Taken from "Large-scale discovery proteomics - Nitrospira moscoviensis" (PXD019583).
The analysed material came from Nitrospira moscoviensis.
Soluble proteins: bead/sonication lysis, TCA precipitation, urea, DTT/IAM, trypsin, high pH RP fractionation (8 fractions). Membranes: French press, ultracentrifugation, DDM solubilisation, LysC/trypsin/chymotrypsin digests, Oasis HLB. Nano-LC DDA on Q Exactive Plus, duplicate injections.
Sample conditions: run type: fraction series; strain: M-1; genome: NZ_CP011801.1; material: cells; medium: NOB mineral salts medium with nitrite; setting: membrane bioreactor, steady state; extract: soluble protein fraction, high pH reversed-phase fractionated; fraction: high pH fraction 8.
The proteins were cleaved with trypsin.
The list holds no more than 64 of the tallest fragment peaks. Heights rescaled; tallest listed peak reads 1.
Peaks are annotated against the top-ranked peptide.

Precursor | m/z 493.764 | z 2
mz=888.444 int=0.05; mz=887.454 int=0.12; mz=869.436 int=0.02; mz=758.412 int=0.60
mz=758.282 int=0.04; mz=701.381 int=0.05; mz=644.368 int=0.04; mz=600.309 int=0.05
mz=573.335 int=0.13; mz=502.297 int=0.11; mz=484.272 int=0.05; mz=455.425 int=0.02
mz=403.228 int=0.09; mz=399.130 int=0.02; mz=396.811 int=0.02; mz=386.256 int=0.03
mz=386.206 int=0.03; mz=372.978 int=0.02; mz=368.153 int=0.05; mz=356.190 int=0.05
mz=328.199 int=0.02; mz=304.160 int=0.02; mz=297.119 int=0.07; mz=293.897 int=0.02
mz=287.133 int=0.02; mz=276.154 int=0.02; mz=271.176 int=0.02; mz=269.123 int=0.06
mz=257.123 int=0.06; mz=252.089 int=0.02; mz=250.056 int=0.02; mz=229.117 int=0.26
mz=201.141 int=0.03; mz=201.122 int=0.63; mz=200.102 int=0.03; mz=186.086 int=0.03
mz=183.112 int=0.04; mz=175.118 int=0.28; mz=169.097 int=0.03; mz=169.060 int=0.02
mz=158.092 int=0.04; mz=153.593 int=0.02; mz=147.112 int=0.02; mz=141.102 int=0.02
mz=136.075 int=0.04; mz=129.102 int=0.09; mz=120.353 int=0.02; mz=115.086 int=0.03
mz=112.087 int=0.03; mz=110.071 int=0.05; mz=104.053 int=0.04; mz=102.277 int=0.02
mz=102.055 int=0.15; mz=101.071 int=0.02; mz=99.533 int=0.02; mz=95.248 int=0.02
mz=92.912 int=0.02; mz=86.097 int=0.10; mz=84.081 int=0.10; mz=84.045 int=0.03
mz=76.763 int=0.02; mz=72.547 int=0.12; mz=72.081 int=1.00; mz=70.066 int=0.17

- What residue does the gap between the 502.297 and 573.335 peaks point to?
  Observed 71.038, residue mass 71.037, matched to alanine (A).

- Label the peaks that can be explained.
  175.118 is y1 +R, 304.160 is y2 +E, 403.228 is y3 +V, 502.297 is y4 +V, 573.335 is y5 +A, 644.368 is y6 +A, 758.412 is y8 +GG, 887.454 is y9 +E, 229.117 is b2 +VE, 158.092 is y1-NH3, 287.133 is y2-NH3, 386.206 is y3-NH3, 869.436 is y9-H2O, 201.122 is a2, 186.086 is internal-GGA, 200.102 is internal-GAA, 257.123 is internal-GGAA, 72.081 is imm(V), 84.045 is imm(E-H2O), 102.055 is imm(E), 112.087 is imm(R-NH3)

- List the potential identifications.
  - VEGGAAVVER, very strong

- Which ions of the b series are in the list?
  b2.

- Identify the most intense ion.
  m/z 72.081 represents imm(V), namely the immonium ion of valine.

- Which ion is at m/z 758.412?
  m/z 758.412, ion y8, the last 8 residues (GGAAVVER), charge 1+.

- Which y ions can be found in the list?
  y1, y2, y3, y4, y5, y6, y8 and y9.